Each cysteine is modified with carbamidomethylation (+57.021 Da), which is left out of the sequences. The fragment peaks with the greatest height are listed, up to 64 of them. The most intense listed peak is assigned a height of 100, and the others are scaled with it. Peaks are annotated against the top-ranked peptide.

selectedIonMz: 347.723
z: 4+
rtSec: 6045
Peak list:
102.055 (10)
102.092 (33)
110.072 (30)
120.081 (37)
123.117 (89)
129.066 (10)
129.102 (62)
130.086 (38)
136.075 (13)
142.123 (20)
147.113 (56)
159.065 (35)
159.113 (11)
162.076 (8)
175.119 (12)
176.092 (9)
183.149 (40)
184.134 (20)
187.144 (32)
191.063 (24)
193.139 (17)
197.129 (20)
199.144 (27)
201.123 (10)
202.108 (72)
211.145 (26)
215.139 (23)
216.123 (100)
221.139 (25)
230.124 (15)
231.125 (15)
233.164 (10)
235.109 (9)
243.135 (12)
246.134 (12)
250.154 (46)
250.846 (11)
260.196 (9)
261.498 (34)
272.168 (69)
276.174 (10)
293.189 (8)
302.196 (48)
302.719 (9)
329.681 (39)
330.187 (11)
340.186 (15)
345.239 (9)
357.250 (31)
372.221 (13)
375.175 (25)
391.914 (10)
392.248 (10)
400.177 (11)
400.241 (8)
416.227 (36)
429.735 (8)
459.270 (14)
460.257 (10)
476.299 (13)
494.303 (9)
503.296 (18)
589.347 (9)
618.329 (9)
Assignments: 147.113 y1, 260.196 y2, 357.250 y3, 494.303 y4, 391.914 y10+++, 215.139 b2, 129.102 y1-H2O, 130.086 y1-NH3, 476.299 y4-H2O, 197.129 b2-H2O, 187.144 a2, 102.055 imm. E, 110.072 imm. H, 392.248 y10+++ isotope
ID: ITPLEVLKHPIK - probable
Elemental formula: C66H114N16O16 | Explained intensity: 23% | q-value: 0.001 | Protein: ATPase family AAA domain-containing protein 3 (atad-3, Q20748)

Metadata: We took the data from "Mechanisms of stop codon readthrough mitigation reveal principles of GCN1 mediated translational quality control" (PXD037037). The study's record names Caenorhabditis elegans and Homo sapiens. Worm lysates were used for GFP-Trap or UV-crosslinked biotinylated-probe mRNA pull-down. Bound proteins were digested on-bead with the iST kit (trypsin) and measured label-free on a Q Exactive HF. Cleaved with trypsin. Fragment spectra were generated by HCD and measured on Q Exactive HF.